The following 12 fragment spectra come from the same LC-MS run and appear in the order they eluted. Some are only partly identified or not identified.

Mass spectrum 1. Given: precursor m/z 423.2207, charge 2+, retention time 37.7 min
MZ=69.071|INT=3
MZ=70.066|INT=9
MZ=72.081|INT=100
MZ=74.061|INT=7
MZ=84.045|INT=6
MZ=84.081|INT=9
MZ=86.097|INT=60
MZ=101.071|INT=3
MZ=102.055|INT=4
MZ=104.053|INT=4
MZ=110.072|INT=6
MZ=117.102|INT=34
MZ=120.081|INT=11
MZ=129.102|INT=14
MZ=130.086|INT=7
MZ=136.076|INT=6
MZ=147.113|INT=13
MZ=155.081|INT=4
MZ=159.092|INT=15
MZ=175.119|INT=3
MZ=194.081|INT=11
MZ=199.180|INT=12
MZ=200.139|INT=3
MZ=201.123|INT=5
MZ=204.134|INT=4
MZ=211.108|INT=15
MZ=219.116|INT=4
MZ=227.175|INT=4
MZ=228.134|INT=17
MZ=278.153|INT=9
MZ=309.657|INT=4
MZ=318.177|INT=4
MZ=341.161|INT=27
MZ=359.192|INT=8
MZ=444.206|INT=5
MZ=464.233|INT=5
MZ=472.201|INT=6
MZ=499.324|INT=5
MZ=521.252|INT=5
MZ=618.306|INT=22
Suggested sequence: VQPGWMK - 0.85
Modified residues: none
Matched intensity: 60%
Neutral mass: 844.427 Da
Order not shown by the fragments: V1-Q2
Labelled peaks:
70.066: Imm-P
72.081: Imm-V
84.045: Imm-Q-NH3
84.081: Imm-K-NH3
101.071: Imm-Q
104.053: Imm-M
129.102: y_1-H2O
130.086: y_1-NH3
147.113: y_1
155.081: internal PG
159.092: Imm-W
200.139: a_2
211.108: b_2-NH3
228.134: b_2
278.153: y_2
309.657: y_5(2+)
341.161: internal PGW
464.233: y_3
472.201: internal PGWM
521.252: y_4
618.306: y_5

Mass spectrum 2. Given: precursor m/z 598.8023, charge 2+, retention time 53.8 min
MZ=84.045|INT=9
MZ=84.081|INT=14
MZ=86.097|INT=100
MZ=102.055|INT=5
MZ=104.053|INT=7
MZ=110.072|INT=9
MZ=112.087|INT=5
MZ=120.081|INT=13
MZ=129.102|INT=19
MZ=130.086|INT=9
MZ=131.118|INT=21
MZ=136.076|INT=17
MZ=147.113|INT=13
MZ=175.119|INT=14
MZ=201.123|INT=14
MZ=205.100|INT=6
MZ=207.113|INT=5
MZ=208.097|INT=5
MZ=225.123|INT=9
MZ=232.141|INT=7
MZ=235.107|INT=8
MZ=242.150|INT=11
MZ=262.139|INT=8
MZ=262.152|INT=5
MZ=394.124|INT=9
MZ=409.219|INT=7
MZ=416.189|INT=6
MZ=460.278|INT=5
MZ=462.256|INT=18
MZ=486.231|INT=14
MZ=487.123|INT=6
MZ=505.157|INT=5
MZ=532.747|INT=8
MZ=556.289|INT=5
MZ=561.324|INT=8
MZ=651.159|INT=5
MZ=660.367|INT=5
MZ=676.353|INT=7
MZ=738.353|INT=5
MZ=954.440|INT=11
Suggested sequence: unidentified
Neutral mass: 1195.590 Da

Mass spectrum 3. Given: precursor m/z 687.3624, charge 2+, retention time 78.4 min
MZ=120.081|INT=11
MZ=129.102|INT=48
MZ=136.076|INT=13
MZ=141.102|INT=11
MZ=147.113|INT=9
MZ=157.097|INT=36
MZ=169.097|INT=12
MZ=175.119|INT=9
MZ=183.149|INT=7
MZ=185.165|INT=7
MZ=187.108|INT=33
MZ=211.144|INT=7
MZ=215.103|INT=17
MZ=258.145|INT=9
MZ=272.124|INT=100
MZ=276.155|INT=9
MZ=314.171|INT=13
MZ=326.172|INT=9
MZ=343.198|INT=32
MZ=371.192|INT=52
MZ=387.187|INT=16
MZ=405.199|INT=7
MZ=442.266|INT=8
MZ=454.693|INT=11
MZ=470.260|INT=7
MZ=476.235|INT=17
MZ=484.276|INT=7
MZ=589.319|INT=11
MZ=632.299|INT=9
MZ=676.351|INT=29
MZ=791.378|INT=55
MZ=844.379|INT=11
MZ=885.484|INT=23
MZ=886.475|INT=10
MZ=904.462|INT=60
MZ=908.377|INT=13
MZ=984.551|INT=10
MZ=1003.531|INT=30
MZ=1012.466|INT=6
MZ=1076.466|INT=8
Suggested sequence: no confident match
Neutral mass: 1372.710 Da

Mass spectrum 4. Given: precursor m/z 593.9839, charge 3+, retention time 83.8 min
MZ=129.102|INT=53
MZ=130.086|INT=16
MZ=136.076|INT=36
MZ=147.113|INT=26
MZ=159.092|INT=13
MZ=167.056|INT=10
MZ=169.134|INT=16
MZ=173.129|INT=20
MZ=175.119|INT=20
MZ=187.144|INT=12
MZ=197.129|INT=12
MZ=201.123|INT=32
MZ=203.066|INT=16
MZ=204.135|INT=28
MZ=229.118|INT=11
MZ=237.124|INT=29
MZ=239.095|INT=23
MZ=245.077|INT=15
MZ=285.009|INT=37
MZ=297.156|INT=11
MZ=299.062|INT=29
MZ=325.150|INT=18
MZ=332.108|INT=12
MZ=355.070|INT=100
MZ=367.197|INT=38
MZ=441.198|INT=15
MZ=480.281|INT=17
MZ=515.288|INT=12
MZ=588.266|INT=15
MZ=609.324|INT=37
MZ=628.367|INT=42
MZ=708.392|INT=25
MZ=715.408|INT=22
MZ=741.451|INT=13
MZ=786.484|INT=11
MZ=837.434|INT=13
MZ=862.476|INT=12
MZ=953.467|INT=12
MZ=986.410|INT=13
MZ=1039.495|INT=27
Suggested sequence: not identified
Neutral mass: 1778.930 Da

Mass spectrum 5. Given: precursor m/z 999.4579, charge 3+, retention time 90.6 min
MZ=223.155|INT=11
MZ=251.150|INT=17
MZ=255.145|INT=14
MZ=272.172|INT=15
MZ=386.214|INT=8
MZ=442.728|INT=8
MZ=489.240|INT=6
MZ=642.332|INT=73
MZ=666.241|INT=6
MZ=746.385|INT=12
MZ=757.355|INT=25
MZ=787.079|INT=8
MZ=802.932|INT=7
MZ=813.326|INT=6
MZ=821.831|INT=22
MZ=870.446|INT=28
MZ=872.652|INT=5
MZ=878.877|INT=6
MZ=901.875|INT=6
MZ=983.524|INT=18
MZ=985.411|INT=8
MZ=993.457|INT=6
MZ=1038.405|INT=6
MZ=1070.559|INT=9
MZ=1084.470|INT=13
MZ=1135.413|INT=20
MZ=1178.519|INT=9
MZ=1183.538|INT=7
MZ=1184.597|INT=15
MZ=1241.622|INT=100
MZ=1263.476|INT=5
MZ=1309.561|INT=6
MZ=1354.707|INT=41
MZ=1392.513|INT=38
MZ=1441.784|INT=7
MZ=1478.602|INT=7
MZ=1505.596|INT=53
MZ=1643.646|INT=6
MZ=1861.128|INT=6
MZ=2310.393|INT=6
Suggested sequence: no reliable match
Neutral mass: 2995.352 Da

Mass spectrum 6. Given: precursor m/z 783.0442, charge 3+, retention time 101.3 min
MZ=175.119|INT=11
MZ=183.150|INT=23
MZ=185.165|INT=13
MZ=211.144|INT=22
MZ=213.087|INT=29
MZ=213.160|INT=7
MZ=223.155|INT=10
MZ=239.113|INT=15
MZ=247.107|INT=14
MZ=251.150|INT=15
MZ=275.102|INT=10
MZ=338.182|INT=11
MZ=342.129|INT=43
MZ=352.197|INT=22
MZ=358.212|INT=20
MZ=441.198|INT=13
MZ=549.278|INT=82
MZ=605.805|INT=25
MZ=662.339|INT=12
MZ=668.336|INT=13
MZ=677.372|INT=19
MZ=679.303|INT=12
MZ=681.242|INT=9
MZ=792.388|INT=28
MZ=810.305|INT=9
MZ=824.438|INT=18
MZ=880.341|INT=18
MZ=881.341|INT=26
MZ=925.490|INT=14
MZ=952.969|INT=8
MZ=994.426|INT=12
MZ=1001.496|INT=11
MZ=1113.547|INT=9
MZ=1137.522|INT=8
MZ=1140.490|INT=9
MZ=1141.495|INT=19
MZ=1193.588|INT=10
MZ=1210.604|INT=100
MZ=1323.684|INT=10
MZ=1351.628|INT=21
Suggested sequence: unknown
Neutral mass: 2346.111 Da

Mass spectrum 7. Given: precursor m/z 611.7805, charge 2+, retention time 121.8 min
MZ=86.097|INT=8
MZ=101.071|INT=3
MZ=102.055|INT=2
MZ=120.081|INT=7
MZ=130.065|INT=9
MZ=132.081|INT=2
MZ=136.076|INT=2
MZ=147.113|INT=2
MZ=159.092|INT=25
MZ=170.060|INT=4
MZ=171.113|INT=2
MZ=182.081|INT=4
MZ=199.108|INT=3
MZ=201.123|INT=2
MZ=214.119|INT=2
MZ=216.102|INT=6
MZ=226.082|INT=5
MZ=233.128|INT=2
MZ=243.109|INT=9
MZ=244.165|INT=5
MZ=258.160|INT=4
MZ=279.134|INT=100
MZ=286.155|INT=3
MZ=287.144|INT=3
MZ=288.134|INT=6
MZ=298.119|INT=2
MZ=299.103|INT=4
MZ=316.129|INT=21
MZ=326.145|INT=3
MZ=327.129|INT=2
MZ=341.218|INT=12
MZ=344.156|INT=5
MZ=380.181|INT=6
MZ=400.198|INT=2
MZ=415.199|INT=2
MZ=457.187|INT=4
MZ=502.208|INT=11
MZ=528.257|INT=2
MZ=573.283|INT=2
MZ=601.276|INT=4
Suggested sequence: not identified
Neutral mass: 1221.546 Da

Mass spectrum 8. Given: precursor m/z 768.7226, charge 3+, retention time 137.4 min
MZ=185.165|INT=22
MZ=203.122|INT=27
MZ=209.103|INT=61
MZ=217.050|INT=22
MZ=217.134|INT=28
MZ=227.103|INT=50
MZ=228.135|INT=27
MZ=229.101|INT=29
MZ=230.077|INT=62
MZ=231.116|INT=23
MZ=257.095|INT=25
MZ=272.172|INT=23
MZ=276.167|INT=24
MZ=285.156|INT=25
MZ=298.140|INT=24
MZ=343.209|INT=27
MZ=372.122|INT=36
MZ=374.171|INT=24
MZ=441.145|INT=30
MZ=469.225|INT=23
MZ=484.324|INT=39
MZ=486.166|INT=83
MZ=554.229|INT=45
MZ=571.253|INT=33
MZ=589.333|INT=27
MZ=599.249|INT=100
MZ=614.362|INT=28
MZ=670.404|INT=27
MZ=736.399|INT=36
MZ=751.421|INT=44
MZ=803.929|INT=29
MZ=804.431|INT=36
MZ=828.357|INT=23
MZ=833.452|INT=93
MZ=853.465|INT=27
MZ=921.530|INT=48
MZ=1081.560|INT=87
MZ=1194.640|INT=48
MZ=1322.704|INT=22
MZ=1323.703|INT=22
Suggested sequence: none found
Neutral mass: 2303.146 Da

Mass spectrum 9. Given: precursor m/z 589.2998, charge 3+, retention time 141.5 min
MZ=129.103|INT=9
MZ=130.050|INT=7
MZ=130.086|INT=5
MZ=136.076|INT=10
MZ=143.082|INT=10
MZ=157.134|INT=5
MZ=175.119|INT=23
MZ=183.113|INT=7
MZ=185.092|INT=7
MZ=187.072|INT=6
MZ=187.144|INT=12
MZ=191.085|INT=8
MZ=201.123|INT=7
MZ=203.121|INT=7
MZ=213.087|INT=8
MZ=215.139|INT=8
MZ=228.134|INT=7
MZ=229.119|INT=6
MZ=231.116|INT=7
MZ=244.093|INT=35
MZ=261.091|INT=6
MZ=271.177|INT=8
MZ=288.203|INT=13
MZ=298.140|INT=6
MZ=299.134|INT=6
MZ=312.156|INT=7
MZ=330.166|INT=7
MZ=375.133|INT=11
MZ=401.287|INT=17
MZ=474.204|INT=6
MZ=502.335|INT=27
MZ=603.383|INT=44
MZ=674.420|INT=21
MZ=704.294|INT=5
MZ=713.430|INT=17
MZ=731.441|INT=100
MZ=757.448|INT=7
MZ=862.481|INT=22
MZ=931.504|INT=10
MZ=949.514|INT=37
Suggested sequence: unidentified
Neutral mass: 1764.878 Da

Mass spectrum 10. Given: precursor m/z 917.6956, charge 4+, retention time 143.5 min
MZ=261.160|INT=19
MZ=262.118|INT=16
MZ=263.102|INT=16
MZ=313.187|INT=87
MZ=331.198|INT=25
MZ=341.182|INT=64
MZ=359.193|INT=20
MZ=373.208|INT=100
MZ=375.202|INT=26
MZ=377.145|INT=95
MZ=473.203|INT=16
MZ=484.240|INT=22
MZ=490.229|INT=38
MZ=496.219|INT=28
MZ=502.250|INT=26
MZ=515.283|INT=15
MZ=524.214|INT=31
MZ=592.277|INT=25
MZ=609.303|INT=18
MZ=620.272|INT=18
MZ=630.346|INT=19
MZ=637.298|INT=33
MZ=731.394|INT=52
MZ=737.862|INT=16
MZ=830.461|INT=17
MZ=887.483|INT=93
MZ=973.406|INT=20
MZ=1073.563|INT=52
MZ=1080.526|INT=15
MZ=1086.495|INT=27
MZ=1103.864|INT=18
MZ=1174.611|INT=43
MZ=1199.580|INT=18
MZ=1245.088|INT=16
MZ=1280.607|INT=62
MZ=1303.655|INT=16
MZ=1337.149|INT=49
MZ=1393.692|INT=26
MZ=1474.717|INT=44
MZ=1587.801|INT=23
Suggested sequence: unknown
Neutral mass: 3666.753 Da

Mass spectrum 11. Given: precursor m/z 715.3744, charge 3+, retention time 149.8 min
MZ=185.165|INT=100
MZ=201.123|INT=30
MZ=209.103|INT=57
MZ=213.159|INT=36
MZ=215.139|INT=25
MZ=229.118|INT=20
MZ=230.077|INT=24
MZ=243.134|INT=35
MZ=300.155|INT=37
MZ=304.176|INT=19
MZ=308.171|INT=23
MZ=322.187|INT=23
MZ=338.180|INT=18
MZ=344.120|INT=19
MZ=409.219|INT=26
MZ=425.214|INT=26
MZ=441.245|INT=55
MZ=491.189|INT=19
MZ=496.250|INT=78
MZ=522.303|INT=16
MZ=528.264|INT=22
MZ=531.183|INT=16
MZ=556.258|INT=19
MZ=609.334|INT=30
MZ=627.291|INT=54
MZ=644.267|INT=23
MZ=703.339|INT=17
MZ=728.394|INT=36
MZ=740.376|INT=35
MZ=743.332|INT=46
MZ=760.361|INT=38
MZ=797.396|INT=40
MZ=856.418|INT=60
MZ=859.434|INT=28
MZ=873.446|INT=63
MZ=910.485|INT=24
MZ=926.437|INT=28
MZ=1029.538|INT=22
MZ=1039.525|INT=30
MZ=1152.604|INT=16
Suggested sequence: none found
Neutral mass: 2143.101 Da

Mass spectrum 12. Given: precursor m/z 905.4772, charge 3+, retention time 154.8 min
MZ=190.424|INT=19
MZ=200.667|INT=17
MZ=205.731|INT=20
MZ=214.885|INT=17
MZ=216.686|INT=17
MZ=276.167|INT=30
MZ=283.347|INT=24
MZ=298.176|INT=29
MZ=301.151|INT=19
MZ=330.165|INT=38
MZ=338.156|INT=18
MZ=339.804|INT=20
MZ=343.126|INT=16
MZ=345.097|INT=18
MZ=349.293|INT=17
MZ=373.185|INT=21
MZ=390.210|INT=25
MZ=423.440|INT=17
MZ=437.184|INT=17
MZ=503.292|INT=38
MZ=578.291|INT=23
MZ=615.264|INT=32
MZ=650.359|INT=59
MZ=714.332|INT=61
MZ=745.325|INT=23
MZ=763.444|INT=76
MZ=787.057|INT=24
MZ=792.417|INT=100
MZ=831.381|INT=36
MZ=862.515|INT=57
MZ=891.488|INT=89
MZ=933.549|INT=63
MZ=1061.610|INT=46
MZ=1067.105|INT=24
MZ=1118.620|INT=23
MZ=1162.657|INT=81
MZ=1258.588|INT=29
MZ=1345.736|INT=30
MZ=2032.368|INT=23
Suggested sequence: not identified
Neutral mass: 2713.410 Da

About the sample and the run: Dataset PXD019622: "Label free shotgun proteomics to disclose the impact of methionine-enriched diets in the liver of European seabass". The biological material was derived from Dicentrarchus labrax. The sample: material: liver; time: 85 days of feeding. Protein cleavage by trypsin. MS instrument: Q Exactive.